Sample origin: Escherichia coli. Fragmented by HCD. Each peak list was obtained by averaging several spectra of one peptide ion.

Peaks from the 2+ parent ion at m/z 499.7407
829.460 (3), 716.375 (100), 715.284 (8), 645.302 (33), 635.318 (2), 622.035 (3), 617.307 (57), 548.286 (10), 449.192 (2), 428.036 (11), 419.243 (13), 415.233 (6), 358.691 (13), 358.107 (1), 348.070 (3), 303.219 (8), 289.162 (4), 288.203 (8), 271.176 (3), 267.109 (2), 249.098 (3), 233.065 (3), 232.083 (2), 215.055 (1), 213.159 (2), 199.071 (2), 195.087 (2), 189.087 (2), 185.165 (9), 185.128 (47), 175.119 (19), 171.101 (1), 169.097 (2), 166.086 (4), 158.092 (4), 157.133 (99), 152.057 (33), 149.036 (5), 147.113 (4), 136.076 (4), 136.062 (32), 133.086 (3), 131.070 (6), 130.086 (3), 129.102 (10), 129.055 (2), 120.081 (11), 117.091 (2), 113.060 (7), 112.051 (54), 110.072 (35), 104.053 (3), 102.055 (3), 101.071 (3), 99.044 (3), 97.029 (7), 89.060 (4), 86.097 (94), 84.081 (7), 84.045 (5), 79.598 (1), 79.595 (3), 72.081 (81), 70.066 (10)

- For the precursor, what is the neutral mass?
  997.467 Da. Working: subtract the proton mass 1.00728 from the m/z, then multiply by 2.

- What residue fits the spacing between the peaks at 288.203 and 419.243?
  The difference is 131.040, which corresponds to methionine (M), residue mass 131.040.

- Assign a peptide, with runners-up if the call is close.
  1) ALVS[Phospho]EMLR 99%

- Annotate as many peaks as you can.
  - 72.081: immonium V
- 84.045: immonium E-H2O
- 86.097: immonium L/I
- 102.055: immonium E
- 104.053: immonium M
- 157.133: a2
- 158.092: y1-NH3
- 175.119: y1
- 185.128: b2
- 185.165: internal-LV-CO
- 213.159: internal-LV
- 271.176: y2-NH3
- 288.203: y2
- 358.691: y6-H3PO4++
- 415.233: y7-H3PO4++
- 419.243: y3
- 548.286: y4
- 617.307: y5-H3PO4
- 715.284: y5
- 716.375: y6-H3PO4
- 829.460: y7-H3PO4

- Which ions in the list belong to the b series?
  b2.

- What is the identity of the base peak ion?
  The ion y6-H3PO4 gives the peak at m/z 716.375; it corresponds to the last 6 residues (VSEMLR), charge 1+ after loss of phosphoric acid.

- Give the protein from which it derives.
  Gamma-glutamyl phosphate reductase (proA, P07004), residues 182 to 189.